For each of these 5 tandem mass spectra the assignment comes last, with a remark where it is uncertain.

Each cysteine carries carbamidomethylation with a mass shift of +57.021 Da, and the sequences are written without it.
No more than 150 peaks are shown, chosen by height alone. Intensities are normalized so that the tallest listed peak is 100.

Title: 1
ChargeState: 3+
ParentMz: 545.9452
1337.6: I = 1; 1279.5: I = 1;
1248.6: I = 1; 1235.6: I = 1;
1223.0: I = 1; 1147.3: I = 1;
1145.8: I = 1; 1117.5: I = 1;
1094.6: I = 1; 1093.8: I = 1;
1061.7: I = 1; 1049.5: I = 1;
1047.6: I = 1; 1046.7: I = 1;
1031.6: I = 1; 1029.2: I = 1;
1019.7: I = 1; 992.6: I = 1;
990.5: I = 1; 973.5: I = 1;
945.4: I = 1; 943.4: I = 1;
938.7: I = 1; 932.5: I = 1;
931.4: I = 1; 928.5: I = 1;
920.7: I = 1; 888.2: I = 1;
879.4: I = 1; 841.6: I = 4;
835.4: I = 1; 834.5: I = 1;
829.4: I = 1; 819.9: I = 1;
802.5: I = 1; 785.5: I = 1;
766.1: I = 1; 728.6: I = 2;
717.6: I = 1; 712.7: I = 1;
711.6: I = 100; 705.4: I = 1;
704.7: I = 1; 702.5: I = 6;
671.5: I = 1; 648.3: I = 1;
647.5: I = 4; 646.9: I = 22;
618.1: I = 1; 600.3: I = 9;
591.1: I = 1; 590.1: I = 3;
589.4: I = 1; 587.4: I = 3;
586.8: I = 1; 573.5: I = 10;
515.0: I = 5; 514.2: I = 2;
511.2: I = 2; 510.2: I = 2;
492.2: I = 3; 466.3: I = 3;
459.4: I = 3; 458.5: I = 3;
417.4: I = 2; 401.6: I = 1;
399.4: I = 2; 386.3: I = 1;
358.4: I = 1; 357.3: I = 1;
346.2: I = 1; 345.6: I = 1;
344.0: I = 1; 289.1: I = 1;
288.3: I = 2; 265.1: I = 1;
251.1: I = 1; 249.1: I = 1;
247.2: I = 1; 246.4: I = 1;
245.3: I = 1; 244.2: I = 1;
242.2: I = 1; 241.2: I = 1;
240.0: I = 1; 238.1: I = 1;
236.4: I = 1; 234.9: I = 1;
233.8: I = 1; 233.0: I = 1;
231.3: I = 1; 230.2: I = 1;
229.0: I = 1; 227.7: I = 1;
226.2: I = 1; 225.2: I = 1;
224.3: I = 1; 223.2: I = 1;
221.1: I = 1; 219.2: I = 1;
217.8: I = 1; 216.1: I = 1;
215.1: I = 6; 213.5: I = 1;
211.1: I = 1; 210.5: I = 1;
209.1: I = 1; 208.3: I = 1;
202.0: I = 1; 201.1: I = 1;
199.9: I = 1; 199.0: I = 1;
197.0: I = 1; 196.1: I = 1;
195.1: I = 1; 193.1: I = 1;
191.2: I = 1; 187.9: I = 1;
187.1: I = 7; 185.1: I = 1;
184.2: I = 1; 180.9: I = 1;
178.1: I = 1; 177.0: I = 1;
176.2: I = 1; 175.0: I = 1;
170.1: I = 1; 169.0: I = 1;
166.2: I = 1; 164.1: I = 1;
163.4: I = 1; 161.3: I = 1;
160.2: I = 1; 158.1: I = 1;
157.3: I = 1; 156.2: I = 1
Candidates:
1) DVEFVEDSKQ(+0.98)GIIR (prob. 95%)
Protein match: Small ribosomal subunit protein uS8 (rpsH, P12879)
Protein positions: 48-61
Fragment ions: y4+ 458.5; y5+ 587.4; y8++ 459.4; y10++ 573.5; y11++ 646.9; y12++ 711.6; b2+ 215.1; y9-H2O++ 515.0; y12-H2O++ 702.5; a2+ 187.1

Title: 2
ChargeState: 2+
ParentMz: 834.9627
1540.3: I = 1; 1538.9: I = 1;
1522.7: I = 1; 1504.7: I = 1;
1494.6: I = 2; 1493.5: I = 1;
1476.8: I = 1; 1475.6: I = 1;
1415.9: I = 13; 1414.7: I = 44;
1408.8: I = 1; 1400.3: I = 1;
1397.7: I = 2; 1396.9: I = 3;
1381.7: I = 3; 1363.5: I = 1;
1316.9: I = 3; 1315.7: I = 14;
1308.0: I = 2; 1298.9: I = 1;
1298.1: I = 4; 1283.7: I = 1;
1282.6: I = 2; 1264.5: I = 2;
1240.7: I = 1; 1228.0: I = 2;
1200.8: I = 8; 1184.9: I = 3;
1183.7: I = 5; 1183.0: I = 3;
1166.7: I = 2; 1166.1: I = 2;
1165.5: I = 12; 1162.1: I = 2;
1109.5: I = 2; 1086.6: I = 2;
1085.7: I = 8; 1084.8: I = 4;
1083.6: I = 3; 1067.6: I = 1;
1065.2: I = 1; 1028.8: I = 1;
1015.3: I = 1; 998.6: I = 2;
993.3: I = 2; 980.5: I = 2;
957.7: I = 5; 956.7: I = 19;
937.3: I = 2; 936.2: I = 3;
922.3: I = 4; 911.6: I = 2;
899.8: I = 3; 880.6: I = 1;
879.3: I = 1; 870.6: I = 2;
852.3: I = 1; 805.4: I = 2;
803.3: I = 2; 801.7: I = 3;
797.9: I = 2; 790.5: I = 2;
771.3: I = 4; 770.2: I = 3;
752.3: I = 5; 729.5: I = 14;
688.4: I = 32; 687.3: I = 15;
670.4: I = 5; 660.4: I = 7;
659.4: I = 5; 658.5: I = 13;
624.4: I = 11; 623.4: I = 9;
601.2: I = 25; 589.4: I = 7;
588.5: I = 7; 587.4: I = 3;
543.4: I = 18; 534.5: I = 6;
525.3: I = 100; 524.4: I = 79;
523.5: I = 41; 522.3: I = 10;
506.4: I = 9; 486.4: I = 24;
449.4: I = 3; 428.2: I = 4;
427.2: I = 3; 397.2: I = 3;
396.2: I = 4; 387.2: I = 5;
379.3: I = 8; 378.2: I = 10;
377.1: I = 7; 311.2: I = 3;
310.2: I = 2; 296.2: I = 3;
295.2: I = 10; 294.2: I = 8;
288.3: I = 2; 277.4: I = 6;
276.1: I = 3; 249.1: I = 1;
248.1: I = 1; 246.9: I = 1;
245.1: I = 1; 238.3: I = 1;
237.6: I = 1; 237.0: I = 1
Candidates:
1) (+42.01)-VLVDDEGAVKDVVIR (prob. 85%)
Protein match: Ribonuclease R (rnr, O32231)
Protein positions: 425-439
Fragment ions: y2+ 288.3; y3+ 387.2; y4+ 486.4; y6+ 729.5; y8+ 899.8; y9+ 956.7; y10+ 1085.7; y10++ 543.4; y11+ 1200.8; y11++ 601.2; y12+ 1315.7; y12++ 658.5; y13+ 1414.7; b12+ 1282.6; b13+ 1381.7; y13-H2O+ 1396.9; b7-H2O+ 752.3; y9+ 13C 957.7; y10+ 13C 1086.6; b12+ 13C 1283.7; y13-H2O+ 13C 1397.7; y13+ 13C 1415.9

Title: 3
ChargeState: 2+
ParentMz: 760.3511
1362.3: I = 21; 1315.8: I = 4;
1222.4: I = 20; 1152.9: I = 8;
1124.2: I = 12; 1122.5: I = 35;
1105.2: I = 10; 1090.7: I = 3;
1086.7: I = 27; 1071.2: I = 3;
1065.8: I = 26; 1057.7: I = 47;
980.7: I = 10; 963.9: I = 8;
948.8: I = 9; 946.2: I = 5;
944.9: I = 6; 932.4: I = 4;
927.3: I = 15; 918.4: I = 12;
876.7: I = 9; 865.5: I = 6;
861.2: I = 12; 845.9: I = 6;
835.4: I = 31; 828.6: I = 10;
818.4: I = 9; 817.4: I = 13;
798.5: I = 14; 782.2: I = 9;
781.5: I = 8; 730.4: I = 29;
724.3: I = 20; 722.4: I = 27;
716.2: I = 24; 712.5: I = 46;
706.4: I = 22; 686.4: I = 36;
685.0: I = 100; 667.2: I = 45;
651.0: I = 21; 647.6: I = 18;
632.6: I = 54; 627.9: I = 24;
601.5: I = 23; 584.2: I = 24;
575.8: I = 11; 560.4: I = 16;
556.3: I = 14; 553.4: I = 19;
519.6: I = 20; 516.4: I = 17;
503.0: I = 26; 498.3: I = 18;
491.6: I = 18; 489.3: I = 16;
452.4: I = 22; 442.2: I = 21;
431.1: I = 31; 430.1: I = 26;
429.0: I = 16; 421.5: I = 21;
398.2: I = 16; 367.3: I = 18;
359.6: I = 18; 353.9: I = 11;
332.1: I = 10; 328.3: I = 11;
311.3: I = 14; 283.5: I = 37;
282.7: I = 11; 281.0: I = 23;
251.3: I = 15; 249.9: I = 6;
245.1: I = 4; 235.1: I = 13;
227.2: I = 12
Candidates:
1) GIQVGTEIM(+15.99)SGPEAD (prob. 99%)
Protein match: Large ribosomal subunit protein uL2 (rplB, P42919)
Protein positions: 109-123
Cleavage: one end was not made by the enzyme
Fragment ions: y4+ 431.1; y7+ 722.4; y8+ 835.4; y11+ 1122.5; b4+ 398.2; b6+ 556.3; b8+ 798.5; b13+ 1315.8; y8-H2O+ 817.4; y9-H2O+ 946.2; b7-H2O+ 667.2; b8-NH3+ 781.5; b9-H2O+ 927.3

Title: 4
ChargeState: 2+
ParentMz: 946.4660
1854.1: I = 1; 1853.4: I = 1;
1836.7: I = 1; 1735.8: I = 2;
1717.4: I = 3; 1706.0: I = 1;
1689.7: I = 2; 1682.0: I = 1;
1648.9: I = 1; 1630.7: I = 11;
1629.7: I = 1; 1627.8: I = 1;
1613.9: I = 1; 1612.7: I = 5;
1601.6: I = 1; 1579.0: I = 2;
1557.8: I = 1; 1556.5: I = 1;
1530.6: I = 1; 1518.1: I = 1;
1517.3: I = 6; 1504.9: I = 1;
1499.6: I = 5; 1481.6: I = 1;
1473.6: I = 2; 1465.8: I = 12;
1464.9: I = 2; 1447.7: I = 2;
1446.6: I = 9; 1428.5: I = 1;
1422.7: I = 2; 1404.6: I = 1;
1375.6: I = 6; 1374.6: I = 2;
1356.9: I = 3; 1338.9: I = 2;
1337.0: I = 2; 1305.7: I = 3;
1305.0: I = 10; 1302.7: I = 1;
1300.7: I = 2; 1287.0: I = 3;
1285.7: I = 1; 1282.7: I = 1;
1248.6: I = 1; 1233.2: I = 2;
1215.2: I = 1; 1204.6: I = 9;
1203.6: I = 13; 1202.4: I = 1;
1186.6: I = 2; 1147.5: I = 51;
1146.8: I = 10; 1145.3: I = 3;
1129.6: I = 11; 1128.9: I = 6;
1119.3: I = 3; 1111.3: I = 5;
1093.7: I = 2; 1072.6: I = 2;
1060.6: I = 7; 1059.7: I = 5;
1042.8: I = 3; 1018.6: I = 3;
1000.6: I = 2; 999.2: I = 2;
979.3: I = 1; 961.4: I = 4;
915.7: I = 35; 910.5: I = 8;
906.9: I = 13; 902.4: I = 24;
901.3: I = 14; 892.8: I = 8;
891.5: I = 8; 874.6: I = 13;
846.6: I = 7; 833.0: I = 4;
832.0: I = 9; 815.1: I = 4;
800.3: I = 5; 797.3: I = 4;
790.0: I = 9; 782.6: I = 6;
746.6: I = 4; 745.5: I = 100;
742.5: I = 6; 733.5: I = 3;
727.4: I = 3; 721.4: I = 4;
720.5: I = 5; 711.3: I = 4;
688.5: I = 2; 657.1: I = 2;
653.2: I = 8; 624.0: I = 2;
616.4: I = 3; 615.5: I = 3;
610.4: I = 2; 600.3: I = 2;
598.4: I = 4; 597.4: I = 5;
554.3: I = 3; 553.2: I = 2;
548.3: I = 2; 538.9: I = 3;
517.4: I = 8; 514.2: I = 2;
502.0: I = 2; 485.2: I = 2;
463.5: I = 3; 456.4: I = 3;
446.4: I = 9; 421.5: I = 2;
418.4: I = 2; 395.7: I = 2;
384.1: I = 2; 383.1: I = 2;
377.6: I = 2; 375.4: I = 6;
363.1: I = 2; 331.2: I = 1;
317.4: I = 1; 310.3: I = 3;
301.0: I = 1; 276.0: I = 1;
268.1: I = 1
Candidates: none found

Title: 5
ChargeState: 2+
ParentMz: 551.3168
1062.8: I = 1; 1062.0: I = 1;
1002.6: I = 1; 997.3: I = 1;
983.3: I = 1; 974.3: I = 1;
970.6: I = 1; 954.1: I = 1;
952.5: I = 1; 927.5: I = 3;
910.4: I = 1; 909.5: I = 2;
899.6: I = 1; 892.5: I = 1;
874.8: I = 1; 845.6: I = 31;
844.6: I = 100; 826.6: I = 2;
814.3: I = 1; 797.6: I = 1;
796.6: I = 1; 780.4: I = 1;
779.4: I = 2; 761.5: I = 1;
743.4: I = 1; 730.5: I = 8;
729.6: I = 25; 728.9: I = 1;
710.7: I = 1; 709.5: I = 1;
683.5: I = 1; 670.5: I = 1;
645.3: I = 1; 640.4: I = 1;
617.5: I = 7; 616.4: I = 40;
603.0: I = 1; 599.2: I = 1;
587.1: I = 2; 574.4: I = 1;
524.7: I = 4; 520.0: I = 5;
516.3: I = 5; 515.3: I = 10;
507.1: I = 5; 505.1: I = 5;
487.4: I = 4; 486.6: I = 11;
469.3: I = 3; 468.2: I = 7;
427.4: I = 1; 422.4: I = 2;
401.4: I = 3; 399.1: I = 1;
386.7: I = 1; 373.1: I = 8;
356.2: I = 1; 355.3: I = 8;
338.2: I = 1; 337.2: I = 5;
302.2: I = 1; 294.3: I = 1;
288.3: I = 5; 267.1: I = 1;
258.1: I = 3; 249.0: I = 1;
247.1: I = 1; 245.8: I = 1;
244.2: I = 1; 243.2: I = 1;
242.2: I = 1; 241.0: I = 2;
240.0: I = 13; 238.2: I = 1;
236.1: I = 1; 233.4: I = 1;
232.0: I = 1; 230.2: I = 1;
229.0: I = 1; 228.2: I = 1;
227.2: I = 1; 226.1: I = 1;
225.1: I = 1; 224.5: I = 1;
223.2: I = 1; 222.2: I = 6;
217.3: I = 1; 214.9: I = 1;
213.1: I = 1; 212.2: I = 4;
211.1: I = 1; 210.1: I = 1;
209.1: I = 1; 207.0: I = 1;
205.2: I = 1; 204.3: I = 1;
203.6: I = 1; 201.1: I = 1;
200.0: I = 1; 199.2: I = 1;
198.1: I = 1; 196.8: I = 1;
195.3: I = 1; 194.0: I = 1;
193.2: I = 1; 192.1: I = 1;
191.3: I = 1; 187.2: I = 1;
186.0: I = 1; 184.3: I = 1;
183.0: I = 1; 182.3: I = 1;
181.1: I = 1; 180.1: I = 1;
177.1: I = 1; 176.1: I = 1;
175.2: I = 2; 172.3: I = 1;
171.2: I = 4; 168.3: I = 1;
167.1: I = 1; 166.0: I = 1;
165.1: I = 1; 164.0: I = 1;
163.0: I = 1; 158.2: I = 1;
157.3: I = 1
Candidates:
1) (+42.01)-SKDITNILR (prob. 85%)
Fragment ions: y1+ 175.2; y2+ 288.3; y3+ 401.4; y4+ 515.3; y5+ 616.4; y6+ 729.6; y7+ 844.6; y8++ 486.6; b2+ 258.1; b3+ 373.1; b8+ 927.5; b3-H2O+ 355.3; b4-H2O+ 468.2; b8-H2O+ 909.5; y5+ 13C 617.5; y6+ 13C 730.5; y7+ 13C 845.6; b8-H2O+ 13C 910.4

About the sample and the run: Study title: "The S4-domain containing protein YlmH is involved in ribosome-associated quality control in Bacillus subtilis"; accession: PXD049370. Species: Bacillus subtilis subsp. subtilis str. 168. The peptides result from digestion with trypsin. The mass spectrometer used for acquisition was Q Exactive Plus. Fragment m/z values are accurate only to about 0.5.